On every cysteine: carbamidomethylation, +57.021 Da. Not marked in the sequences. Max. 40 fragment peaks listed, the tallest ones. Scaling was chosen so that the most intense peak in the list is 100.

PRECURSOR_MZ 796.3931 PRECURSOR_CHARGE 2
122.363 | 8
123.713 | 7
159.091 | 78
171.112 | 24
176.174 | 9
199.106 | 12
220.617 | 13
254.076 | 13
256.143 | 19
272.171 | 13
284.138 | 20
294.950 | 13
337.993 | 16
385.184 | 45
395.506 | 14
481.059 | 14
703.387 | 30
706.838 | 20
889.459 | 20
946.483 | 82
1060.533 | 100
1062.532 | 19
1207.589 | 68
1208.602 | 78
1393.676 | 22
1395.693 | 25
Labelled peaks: 272.171 (y2); 703.387 (y6); 889.459 (y7); 946.483 (y8); 1060.533 (y9); 1207.589 (y10); 1393.676 (y11); 199.106 (b2); 385.184 (b3); 171.112 (a2); 256.143 (int PW-CO); 284.138 (int PW); 159.091 (Imm-W); 1208.602 (y10 iso1)
Best candidate: TPWFNGWGFNLPR 99%
Elemental formula: C78H102N20O17; Theoretical neutral mass: 1590.7732 Da; Protein: Metallophosphoesterase MPPED2 (MPPED2, Q15777); Location: 180-192; Protein's organism: Homo sapiens; Neutral mass: 1590.772 Da; Stretches of unproven order: T1-P2, G8-L11, P12-R13

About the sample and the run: Derived from Homo sapiens. Fragmentation was done with HCD.